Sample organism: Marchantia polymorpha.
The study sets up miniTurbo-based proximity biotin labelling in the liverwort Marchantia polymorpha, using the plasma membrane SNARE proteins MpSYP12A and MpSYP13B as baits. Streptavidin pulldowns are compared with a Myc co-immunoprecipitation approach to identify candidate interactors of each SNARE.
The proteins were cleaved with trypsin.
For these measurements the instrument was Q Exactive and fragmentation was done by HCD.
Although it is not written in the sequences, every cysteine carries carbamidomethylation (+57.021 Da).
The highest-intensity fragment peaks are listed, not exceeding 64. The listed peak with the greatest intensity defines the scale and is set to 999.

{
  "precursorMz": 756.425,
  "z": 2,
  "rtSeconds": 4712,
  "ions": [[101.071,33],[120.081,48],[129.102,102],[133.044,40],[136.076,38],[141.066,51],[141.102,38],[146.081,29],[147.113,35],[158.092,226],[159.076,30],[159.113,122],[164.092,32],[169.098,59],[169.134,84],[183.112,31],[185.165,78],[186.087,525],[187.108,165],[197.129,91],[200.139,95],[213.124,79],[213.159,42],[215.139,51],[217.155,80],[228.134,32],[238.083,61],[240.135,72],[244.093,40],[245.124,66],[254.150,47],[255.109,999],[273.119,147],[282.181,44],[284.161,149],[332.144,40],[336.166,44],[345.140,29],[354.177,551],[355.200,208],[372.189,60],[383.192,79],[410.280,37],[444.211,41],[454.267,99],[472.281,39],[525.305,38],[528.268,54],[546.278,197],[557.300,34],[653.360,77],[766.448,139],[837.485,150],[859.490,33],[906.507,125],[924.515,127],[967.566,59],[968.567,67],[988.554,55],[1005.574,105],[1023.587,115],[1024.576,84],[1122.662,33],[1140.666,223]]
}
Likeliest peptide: NASVPALKDQIASVV
Confidence in the match: weak, 60%
Other candidates: another sequence or form - weak, 40%
Observed mass: 1510.835 Da
What each peak is:
217.155	y2+
859.490	y8+
1140.666	y11+
186.087	b2+
273.119	b3+
372.189	b4+
653.360	b7+
1122.662	y11-H2O+
255.109	b3-H2O+
354.177	b4-H2O+
158.092	a2+
245.124	a3+
141.066	AS-H2O internal
141.102	PA-CO internal
159.076	AS internal
159.113	SV-CO internal
169.098	PA internal
169.134	VP-CO internal
187.108	SV internal
197.129	VP internal
244.093	DQ internal
282.181	PAL internal
284.161	SVP internal
355.200	ASVP internal
525.305	PALKD internal
101.071	imm. Q